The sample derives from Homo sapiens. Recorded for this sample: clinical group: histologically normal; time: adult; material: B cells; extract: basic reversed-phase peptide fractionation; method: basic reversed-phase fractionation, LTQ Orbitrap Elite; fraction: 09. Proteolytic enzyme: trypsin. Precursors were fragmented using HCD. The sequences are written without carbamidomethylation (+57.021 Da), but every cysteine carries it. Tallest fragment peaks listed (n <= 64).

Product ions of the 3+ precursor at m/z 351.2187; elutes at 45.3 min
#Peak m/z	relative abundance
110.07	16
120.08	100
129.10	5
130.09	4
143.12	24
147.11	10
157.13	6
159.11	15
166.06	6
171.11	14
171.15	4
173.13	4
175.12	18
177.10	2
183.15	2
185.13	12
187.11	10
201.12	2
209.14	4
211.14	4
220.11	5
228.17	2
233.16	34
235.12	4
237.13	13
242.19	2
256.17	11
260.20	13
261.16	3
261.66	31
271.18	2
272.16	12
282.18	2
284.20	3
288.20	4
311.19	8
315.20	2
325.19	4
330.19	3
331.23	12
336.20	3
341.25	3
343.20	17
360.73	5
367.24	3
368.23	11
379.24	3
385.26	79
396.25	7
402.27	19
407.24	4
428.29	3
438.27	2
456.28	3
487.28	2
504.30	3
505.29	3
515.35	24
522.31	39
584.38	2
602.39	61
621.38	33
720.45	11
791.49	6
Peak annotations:
- 120.08: F immonium
- 385.26: y3
- 522.31: y4
- 233.16: a2
- 621.38: y5
- 261.66: y4(2+)
- 143.12: int. AV-CO
- 175.12: y1
- 110.07: H immonium
- 171.11: int. AV
- 237.13: int. VH
- 185.13: int. IA
- 720.45: y6
- 368.23: y3-NH3
- 311.19: y5(2+)
- 396.25: y7(2+)
- 157.13: int. IA-CO
- 791.49: y7
- 360.73: y6(2+)
- 211.14: int. PL
- 209.14: int. VH-CO
- 288.20: y2
- 235.12: int. HP
- 407.24: int. AVVH
- 284.20: int. IAV
- 505.29: y4-NH3
- 367.24: y3-H2O
- 336.20: int. VVH
- 261.16: b2
- 504.30: y4-H2O
- 183.15: int. PL-CO
- 271.18: y2-NH3
Peptide candidates: {"FIAVVHPLR": "very strong, 99%"}
PTMs: none; Theoretical neutral mass: 1050.6338 Da; Precursor error: +0.4 ppm; Matched intensity: 65%; Source protein: G-protein coupled receptor 183 (GPR183, P32249); Location: 130-138